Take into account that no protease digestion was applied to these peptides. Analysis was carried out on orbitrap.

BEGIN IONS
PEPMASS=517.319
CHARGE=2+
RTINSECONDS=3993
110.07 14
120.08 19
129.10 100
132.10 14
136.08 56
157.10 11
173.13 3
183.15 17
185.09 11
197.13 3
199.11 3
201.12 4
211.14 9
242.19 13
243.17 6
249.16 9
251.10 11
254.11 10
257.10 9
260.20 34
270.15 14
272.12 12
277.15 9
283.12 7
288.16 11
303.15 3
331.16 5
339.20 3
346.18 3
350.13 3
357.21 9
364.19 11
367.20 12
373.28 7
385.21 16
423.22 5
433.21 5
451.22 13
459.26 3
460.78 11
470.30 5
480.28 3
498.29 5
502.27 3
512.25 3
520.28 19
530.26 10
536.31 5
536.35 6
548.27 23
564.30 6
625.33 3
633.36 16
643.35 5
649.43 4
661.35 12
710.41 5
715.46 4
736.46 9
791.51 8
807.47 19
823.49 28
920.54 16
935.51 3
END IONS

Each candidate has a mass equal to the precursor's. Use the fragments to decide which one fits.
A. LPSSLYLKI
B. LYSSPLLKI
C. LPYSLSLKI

Pick A, LPSSLYLKI. Count the b and y ions that match: 13 for A, 10 for B and 8 for C.

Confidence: 0.99
Matched peaks: {"y1": 132.10, "Y immonium": 136.08, "a2": 183.15, "b2": 211.14, "y2-H2O": 242.19, "y2-NH3": 243.17, "int(PSS-H2O)": 254.11, "y2": 260.20, "int(SSL-H2O)": 270.15, "int(PSS)": 272.12, "int(SSL)": 288.16, "int(SLY-H2O)": 346.18, "a4": 357.21, "int(SLY)": 364.19, "b4-H2O": 367.20, "y3": 373.28, "b4": 385.21, "int(SSLY)": 451.22, "y8++": 460.78, "a5": 470.30, "b5-H2O": 480.28, "b5": 498.29, "y4": 536.35, "int(PSSLY)": 548.27, "a6": 633.36, "b6-H2O": 643.35, "y5": 649.43, "b6": 661.35, "y6": 736.46, "y7": 823.49, "y8": 920.54}